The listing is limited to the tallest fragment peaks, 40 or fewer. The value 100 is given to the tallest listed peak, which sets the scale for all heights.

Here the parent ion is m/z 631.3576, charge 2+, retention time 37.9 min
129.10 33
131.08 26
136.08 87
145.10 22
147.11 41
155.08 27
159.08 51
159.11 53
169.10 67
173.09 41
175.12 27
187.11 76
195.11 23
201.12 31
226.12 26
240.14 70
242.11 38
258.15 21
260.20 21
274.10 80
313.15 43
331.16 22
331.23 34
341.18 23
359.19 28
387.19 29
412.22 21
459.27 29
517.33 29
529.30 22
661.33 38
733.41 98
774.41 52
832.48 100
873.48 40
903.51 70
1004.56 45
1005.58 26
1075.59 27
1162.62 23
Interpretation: VSATAVTDSVALK
Posterior probability: 99%
Could also be: none
Formula: C54H96N14O20
Calculated monoisotopic mass: 1260.6925 Da
Matched intensity: 69%
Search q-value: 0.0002
From protein: LIM domain-containing protein E (limE, O60952)
Protein positions: 62-74
Precursor neutral mass: 1260.701 Da
Residues whose order the peaks leave open: T7-D8, S9-V10
Peak annotations: y1-H2O = 129.10; SA-CO internal = 131.08; AT-CO internal = 145.10; y1 = 147.11; AT-H2O internal = 155.08; SA internal = 159.08; a2 = 159.11; b2-H2O = 169.10; AT internal = 173.09; b2 = 187.11; VT internal = 201.12; b3-H2O = 240.14; b3 = 258.15; y2 = 260.20; SATA internal = 331.16; y3 = 331.23; b4-H2O = 341.18; b4 = 359.19; AVTD internal = 387.19; b5-H2O = 412.22; y5 = 517.33; b6 = 529.30; y7 = 733.41; y8 = 832.48; y9 = 903.51; y10 = 1004.56; y11 = 1075.59; y12 = 1162.62

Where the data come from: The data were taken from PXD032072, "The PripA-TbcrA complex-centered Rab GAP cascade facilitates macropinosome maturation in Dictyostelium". The sample under study is from Dictyostelium discoideum. Peptides were generated by digestion with trypsin. Run on Q Exactive, fragmented with HCD.